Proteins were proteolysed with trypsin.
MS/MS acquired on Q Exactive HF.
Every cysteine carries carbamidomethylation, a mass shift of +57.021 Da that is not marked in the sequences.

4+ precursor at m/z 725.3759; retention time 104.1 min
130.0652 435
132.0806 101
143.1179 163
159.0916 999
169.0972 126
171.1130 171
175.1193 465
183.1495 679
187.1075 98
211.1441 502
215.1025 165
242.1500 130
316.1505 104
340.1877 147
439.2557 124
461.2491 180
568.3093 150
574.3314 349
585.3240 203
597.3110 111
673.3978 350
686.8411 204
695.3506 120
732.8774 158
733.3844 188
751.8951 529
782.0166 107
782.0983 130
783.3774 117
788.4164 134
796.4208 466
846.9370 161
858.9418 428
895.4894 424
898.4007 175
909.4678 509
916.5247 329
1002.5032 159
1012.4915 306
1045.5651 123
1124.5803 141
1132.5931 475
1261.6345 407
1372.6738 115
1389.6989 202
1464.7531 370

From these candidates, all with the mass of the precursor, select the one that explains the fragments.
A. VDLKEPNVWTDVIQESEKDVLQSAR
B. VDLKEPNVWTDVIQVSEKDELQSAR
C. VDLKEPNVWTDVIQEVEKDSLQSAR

Answer: A, VDLKEPNVWTDVIQESEKDVLQSAR.

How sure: 99%
Ions assigned: 159.0916 [imm W]; 175.1193 [y1]; 187.1075 [a2]; 215.1025 [b2]; 242.1500 [int. IQ]; 316.1505 [int. TDV]; 439.2557 [b4-NH3]; 461.2491 [y4]; 574.3314 [y5]; 585.3240 [b5]; 673.3978 [y6]; 686.8411 [y12-NH3 2+]; 695.3506 [y12 2+]; 751.8951 [y13 2+]; 796.4208 [b7]; 858.9418 [y15 2+]; 895.4894 [b8]; 909.4678 [y16 2+]; 916.5247 [y8]; 1002.5032 [y17 2+]; 1045.5651 [y9]; 1132.5931 [y10]; 1261.6345 [y11]; 1372.6738 [y12-NH3]; 1389.6989 [y12]